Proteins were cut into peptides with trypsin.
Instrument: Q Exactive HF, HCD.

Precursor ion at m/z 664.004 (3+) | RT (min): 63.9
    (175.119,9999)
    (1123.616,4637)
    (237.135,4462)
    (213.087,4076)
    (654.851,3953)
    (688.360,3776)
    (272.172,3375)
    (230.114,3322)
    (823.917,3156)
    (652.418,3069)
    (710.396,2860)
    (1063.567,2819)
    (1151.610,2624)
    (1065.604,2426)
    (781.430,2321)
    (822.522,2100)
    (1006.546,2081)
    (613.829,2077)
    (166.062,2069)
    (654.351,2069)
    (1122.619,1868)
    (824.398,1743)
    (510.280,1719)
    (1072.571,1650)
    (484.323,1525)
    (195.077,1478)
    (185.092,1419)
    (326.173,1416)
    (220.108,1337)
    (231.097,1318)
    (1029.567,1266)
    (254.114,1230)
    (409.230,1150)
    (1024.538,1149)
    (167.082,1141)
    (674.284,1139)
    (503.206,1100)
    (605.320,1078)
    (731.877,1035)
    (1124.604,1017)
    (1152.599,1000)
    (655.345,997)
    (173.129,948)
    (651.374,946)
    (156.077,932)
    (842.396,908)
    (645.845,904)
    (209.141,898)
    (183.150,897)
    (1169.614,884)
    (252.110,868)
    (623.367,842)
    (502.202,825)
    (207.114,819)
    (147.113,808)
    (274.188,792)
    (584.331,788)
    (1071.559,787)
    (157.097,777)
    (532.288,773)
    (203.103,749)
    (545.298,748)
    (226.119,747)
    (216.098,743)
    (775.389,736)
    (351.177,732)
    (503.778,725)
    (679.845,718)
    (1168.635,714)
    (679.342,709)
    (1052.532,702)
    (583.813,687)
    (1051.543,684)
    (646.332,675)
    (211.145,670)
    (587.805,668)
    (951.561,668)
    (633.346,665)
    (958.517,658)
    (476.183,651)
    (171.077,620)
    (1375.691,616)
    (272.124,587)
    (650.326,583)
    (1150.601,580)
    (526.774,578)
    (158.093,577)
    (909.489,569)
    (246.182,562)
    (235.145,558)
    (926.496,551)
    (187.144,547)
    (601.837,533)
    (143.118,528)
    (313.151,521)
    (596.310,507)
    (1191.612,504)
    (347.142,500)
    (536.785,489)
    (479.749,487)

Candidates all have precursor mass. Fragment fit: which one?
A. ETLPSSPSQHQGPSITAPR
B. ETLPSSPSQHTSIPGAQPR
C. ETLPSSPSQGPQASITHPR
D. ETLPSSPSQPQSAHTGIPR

Answer: C, ETLPSSPSQGPQASITHPR. The number of matched b and y ions is 14 for A, 13 for B, 19 for C and 12 for D.

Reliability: confident
Fragment ions: 158.093 = y1-NH3; 175.119 = y1; 203.103 = a2; 213.087 = b2-H2O; 231.097 = b2; 254.114 = internal PSS-H2O; 272.124 = internal PSS; 272.172 = y2; 313.151 = internal PSQ; 326.173 = b3-H2O; 409.230 = y3; 503.778 = y9++; 510.280 = y4; 532.288 = y10++; 587.805 = y11-NH3++; 596.310 = y11++; 623.367 = y5; 679.845 = y13-NH3++; 688.360 = y13++; 710.396 = y6; 731.877 = y14++; 775.389 = y15++; 781.430 = y7; 823.917 = y16++; 909.489 = y8; 1006.546 = y9; 1063.567 = y10; 1191.612 = y11